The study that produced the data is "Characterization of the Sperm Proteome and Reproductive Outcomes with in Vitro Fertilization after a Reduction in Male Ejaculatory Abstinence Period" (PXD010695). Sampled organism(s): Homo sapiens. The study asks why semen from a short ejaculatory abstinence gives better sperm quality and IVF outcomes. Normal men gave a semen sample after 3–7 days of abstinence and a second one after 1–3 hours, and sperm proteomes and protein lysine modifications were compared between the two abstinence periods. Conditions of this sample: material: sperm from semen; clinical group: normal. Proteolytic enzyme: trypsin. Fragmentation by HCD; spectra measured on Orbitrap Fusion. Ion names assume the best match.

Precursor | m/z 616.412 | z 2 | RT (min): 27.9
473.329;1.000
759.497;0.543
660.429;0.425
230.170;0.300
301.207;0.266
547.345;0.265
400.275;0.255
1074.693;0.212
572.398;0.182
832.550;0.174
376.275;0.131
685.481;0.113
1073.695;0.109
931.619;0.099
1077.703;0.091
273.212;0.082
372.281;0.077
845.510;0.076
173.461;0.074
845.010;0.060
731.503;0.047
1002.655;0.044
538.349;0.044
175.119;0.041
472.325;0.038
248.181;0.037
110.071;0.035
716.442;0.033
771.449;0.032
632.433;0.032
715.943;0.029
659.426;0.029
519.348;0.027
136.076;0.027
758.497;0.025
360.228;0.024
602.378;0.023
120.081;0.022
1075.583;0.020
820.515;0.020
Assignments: 120.081 = imm(F); 230.170 = tag ion; 273.212 = a(1); 301.207 = b(1); 360.228 = int VFL; 372.281 = a(2); 376.275 = y(1); 400.275 = b(2); 473.329 = y(2); 519.348 = a(3); 547.345 = b(3); 572.398 = y(3); 632.433 = a(4); 660.429 = b(4); 685.481 = y(4); 731.503 = a(5); 759.497 = b(5); 832.550 = y(5); 931.619 = y(6)
Best match: [TMT6plex]-AVFLVPK[TMT6plex] (near certain)
Share of listed intensity explained: 79%
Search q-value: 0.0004
Species: Homo sapiens